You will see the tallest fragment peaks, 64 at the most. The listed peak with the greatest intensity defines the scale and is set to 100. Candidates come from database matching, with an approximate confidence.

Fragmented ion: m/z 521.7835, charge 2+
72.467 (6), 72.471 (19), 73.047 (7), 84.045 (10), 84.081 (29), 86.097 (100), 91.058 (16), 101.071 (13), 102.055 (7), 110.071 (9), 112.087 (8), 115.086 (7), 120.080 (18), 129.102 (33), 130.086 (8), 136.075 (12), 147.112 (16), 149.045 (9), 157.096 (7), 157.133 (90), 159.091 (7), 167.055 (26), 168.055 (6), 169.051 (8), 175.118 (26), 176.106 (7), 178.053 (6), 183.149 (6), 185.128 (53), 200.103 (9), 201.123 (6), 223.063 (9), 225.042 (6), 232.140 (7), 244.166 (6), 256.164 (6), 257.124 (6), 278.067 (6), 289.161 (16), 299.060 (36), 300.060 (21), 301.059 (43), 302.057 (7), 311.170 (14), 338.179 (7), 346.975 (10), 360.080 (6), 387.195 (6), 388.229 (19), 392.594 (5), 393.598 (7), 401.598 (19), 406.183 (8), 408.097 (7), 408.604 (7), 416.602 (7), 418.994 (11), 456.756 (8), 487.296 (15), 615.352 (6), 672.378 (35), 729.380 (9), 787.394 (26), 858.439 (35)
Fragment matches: [(84.05, "immonium Q-17"), (86.10, "immonium L/I"), (101.07, "immonium Q"), (112.09, "immonium R-17"), (129.10, "int(VG-28)"), (157.10, "int(VG)"), (157.13, "a2"), (175.12, "y1"), (185.13, "b2"), (232.14, "y2"), (256.16, "b3"), (289.16, "y3"), (388.23, "y4"), (487.30, "y5"), (615.35, "y6"), (672.38, "y7"), (787.39, "y8"), (858.44, "y9")]
Peptide matches:
1. ALADGQVVGGR (0.99)
Monoisotopic mass: 1041.5567 Da; Error: -4.1 ppm; Bond coverage: 9 of 10; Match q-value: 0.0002; Organism: Nitrospira moscoviensis; Residues the ladder does not order: A1-L2

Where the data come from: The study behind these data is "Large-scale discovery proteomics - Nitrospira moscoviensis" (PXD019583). Material from Nitrospira moscoviensis was analysed. Recorded for this sample: run type: fraction series; strain: M-1; genome: NZ_CP011801.1; material: cells; medium: NOB mineral salts medium with nitrite; setting: membrane bioreactor, steady state; extract: soluble protein fraction, high pH reversed-phase fractionated; fraction: high pH fraction 2. Enzyme used for proteolysis: trypsin. Spectra were acquired on Q Exactive.